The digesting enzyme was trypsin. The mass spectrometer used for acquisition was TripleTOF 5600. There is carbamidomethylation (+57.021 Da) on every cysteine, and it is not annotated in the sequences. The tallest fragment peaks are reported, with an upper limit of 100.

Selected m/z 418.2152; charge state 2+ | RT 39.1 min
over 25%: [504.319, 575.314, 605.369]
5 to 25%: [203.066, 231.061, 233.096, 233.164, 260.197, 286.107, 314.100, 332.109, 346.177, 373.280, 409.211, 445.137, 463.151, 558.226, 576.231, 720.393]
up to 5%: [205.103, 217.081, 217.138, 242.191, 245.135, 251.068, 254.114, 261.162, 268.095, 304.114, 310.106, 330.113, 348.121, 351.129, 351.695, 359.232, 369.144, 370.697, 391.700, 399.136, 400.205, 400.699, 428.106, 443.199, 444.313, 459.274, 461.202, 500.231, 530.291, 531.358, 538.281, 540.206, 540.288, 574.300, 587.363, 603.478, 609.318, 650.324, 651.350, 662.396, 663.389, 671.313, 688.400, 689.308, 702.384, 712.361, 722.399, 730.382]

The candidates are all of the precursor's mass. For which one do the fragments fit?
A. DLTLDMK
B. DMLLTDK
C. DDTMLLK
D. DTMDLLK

DDTMLLK (C).

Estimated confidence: 99%
Identified fragments:
605.369 y5
504.319 y4
260.197 y2
373.280 y3
231.061 b2
409.211 parent-H2O^2
203.066 a2
332.109 b3
720.393 y6
346.177 TML internal
576.231 b5
314.100 b3-H2O
558.226 b5-H2O
233.096 TM internal
463.151 b4
445.137 b4-H2O
702.384 y6-H2O
330.113 DTM-H2O internal
689.308 b6
587.363 y5-H2O
671.313 b6-H2O
351.695 y6-H2O^2
461.202 DTML internal
304.114 a3
217.081 DT internal
348.121 DTM internal